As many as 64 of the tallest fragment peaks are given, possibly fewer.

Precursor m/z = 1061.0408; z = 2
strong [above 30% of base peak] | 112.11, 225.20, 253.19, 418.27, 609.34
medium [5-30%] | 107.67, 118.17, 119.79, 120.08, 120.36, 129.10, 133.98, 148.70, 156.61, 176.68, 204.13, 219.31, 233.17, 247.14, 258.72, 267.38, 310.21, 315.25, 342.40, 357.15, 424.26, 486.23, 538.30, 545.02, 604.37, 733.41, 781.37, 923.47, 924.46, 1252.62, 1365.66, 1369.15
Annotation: y2 = 204.13, y4 = 418.27, y6 = 604.37, y7 = 733.41, y13 = 1365.66, b2 = 253.19, b3 = 310.21, b4 = 424.26, b5 = 538.30, b6 = 609.34, y1-H2O = 129.10, a1 = 112.11, a2 = 225.20, int. GNNA = 357.15, imm(F) = 120.08
Call: [+26.0157]-IIGNNAFNSC[+57.0215]SALESVTIGK, 0.90
Calculated mass: 2120.0572 Da | Backbone bonds with an ion: 10 of 19 | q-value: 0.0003 | Order not shown by the fragments: I1-I2, N8-L13, S15-V16, T17-I18, G19-K20

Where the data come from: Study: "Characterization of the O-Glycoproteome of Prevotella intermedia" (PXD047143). The sample was sourced from Prevotella intermedia ATCC 25611 = DSM 20706. Recorded for this sample: strain: ATCC 25611. Cleaved with trypsin. MS used: Orbitrap Fusion Lumos.